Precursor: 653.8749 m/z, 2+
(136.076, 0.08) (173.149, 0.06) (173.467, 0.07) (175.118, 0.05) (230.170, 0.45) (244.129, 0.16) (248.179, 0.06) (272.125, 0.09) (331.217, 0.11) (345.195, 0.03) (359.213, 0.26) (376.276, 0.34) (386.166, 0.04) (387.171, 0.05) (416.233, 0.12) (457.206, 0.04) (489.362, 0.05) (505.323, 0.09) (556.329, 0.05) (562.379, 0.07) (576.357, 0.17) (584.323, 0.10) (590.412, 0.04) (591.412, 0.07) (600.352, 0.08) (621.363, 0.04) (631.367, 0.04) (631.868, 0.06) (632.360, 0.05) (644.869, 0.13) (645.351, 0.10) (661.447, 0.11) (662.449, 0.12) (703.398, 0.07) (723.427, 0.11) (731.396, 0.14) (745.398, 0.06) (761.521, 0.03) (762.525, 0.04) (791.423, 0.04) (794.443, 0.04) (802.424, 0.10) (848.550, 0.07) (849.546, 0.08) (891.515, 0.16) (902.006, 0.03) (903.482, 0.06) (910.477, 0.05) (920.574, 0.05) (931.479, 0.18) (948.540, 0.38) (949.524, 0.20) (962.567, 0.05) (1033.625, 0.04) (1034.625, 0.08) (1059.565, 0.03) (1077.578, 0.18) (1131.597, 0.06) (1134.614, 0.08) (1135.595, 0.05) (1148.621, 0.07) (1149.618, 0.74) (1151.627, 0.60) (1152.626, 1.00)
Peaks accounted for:
y1 +K[TMT6plex] 376.276
y2 +E 505.323
y3 +A 576.357
y4 +F 723.427
y6 +PA 891.515
y7 +G 948.540
b1 +[TMT6plex]-E 359.213
b2 +G 416.233
b4 +PA 584.323
b5 +F 731.396
b6 +A 802.424
b7 +E 931.479
a1 331.217
a4 556.329
a5 703.398
a7 903.482
prec-18(2+) 644.869
prec-17(2+) 645.351
whole tag 230.170
Proposed sequence: [TMT6plex]-EGPAFAEK[TMT6plex]
Chance of being right: 99%
Theoretical neutral mass: 1305.7334 Da
Share of listed intensity explained: 38%
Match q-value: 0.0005
Observed mass: 1305.735 Da
Order taken from the database: P3-A4

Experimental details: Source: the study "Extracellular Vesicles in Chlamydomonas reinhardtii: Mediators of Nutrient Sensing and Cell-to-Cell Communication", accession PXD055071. The sample was sourced from Chlamydomonas reinhardtii. The sample: material: extracellular vesicles from culture medium. Proteins were cut into peptides with trypsin. Instrument used: Orbitrap Fusion. Fragmentation used: HCD.